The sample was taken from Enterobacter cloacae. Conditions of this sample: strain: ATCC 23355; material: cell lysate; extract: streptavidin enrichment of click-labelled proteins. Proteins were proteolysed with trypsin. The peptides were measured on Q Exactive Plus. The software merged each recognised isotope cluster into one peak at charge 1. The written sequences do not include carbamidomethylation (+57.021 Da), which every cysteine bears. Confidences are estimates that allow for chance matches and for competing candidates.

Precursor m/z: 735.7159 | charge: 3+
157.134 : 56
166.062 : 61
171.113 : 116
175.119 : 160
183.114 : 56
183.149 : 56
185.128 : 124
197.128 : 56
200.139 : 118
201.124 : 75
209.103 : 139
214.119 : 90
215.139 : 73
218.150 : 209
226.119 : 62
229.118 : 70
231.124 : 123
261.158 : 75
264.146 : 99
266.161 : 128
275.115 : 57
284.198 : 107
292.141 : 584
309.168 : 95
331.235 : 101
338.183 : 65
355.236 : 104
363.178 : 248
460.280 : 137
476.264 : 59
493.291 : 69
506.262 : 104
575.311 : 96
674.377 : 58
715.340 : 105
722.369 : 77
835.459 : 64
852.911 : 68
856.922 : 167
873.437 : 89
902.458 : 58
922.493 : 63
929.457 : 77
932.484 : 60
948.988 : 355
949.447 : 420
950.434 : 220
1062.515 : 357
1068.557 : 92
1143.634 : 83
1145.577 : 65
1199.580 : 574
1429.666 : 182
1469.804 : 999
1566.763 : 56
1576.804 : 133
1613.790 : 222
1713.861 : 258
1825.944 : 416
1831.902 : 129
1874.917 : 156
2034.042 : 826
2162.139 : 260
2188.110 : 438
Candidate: [Carbamyl]-KHAIVAITEHICDVDELAK
Estimated confidence: 50%
Also possible: K[Carbamyl]HAIVAITEHICDVDELAK - 35%; none of these - 15%
Protein match: ATP-dependent 6-phosphofructokinase (pfkA, Q9Z6C3) | Position in protein: 215-233 | Protein's organism: Enterobacter cloacae
Assigned peaks, assuming the first: 157.134 [AI-CO internal], 171.113 [VA internal], 185.128 [AI internal], 197.128 [IT-H2O internal], 200.139 [y2-H2O], 201.124 [y2-NH3], 209.103 [HA internal], 215.139 [IT internal], 218.150 [y2], 284.198 [AIV internal], 292.141 [b2-NH3], 309.168 [b2], 331.235 [y3], 355.236 [AIVA internal], 363.178 [b3-NH3], 460.280 [y4], 476.264 [b4-NH3], 493.291 [b4], 575.311 [y5], 674.377 [y6], 715.340 [y12++], 856.922 [y15++], 873.437 [b15++], 929.457 [b16-NH3++], 948.988 [y17++], 949.447 [y8], 1062.515 [y9], 1143.634 [b10], 1199.580 [y10], 1429.666 [y12], 1613.790 [y14], 1825.944 [y16], 1874.917 [b16], 2034.042 [y18]